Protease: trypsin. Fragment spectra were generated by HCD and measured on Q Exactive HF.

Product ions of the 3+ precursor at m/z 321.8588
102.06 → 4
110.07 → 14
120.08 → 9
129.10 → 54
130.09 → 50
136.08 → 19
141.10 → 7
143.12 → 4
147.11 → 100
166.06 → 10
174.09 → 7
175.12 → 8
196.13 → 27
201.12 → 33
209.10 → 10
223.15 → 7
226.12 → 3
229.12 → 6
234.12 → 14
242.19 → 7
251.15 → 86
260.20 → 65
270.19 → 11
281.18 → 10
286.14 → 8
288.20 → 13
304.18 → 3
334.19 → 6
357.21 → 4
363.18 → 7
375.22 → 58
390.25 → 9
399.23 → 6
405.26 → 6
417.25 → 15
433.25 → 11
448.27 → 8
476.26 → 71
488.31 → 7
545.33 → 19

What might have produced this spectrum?
LHAPGLDLK (99%)

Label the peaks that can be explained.
147.11 -> y1, 251.15 -> b2, 476.26 -> b5, 260.20 -> y2, 375.22 -> y3, 129.10 -> y1-H2O, 130.09 -> y1-NH3, 201.12 -> int LD-CO, 545.33 -> y5, 110.07 -> immonium H, 209.10 -> int HA, 286.14 -> int GLD, 448.27 -> a5, 242.19 -> y2-H2O, 488.31 -> y4, 363.18 -> int HAPG, 223.15 -> a2, 229.12 -> int LD, 357.21 -> y7^2+, 304.18 -> b3-H2O, 226.12 -> int APG

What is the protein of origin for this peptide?
AHNAK nucleoprotein (Ahnak, E9Q616), residues 5104 to 5112.

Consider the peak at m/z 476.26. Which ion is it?
Peak m/z 476.26 -> b5: the first 5 residues (LHAPG), charge 1+.

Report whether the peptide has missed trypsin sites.
No missed sites.

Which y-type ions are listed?
y1, y2, y3, y4, y5 and y7.